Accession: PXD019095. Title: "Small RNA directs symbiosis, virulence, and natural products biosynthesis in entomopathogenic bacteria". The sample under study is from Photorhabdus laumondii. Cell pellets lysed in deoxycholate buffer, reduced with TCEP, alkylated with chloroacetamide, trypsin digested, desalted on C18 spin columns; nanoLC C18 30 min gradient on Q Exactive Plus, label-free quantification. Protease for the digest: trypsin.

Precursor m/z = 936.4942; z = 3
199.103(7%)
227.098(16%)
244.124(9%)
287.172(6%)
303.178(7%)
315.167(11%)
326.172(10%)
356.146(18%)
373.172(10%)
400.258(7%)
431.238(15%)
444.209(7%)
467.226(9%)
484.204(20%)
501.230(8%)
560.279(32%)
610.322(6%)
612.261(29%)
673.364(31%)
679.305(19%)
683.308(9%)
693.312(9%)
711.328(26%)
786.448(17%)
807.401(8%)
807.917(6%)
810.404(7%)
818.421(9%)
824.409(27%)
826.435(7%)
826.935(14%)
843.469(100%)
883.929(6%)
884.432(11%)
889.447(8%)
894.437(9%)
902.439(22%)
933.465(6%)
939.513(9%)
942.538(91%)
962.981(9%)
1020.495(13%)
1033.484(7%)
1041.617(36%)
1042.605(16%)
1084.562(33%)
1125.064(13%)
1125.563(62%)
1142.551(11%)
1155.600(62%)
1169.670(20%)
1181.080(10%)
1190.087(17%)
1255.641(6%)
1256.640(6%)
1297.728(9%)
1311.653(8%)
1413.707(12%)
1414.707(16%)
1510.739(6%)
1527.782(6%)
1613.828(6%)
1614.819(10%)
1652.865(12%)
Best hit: GMQAHSVLLFAPEEQQVVGLIEQQR (prob. 99%)
Chemical formula: C123H199N35O38S
Theoretical neutral mass: 2806.4436 Da
Precursor mass error: +6.1 ppm
Matched intensity: 61%
Bonds covered: 15 of 24
Neutral mass: 2806.461 Da
Order not fixed by the main ion series: G1-S6, L9-F10, P12-E14, Q24-R25
Peak assignments:
ion	m/z
y2	303.178
internal PEE	356.146
y3	431.238
internal PEEQ	484.204
y4	560.279
b6	612.261
y5	673.364
b7-H2O	693.312
b7	711.328
y6	786.448
y14-NH3²⁺	818.421
b8	824.409
y14²⁺	826.935
y7	843.469
b16²⁺	883.929
b16²⁺ iso1	884.432
b17²⁺	933.465
y8	942.538
y9	1041.617
y9 iso1	1042.605
b10	1084.562
b11	1155.600
y10	1169.670
y11	1297.728
b14	1510.739
y14	1652.865